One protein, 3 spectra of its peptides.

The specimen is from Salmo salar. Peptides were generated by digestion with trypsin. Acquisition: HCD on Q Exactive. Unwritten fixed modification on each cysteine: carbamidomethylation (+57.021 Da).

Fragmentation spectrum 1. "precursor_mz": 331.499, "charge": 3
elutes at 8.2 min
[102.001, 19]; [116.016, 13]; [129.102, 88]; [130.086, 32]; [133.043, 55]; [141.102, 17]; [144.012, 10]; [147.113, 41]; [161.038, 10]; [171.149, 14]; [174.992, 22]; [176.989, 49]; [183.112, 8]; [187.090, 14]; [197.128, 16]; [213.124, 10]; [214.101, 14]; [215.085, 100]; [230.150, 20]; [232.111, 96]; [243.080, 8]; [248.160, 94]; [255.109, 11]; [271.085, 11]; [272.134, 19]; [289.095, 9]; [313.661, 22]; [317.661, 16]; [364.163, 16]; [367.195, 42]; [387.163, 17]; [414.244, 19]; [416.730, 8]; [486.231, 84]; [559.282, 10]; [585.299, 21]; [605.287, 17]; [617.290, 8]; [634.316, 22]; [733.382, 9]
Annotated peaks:
a2	232.111
y2	248.160
y1-H2O	129.102
internal-VDRD	486.231
a1	133.043
y6^2	367.195
y1	147.113
y1-NH3	130.086
y5	634.316
y2-H2O	230.150
internal-DR	272.134
internal-DRD	387.163
y5^2	317.661
b6-H2O^2	364.163
y6	733.382
y7^2	416.730
y5-NH3	617.290
Sequence: CVVDRDTK, very high, 99%

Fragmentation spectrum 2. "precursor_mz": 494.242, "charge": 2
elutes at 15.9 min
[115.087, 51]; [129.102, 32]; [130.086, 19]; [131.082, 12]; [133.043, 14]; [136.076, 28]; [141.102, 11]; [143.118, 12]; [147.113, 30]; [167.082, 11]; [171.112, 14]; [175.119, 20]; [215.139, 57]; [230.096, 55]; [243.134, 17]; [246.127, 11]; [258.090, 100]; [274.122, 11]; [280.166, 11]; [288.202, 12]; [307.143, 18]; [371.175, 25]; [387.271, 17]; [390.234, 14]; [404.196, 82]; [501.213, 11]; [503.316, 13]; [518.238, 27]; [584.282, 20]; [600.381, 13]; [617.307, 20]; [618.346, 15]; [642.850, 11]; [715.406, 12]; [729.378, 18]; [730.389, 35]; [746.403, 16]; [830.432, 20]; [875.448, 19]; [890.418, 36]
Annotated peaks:
b2	258.090
y3	404.196
a2	230.096
y7	890.418
y6	730.389
y1-H2O	129.102
y1	147.113
y4	518.238
b3	371.175
y5	617.307
b5	584.282
y1-NH3	130.086
y2	307.143
immonium C(cam)	133.043
y4-NH3	501.213
internal-CL-CO	246.127
internal-CL	274.122
Sequence: PCLVNPCK, very high, 99%

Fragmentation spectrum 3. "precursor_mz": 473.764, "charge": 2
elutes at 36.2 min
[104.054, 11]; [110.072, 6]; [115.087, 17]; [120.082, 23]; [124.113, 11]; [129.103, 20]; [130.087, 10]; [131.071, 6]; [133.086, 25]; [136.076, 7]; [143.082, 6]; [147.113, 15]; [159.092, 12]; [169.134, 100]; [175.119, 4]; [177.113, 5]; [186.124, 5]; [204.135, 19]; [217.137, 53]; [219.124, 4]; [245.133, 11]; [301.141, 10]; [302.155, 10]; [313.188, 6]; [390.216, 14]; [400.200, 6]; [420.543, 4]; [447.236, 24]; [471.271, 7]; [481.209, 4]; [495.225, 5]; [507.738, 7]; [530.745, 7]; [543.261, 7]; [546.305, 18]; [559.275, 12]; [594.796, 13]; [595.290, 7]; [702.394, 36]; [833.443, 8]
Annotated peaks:
a2	217.137
y7	702.394
y4	447.236
y1-H2O	129.103
y2	204.135
y5	546.305
y1	147.113
y3	390.216
immonium W	159.092
b2	245.133
immonium M	104.054
b3	302.155
y1-NH3	130.087
y8	833.443
internal-VGWG	400.200
internal-GVVG	313.188
y2-H2O	186.124
Sequence: LMGVVGWGK, very high, 99%

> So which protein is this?
Coagulation factor VIIi (f7i, A0ABM3D8P3).

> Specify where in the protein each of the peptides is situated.
PCLVNPCK (86-93), CVVDRDTK (229-236), LMGVVGWGK (397-405).

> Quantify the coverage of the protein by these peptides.
Coverage = 25/480 residues = 5%.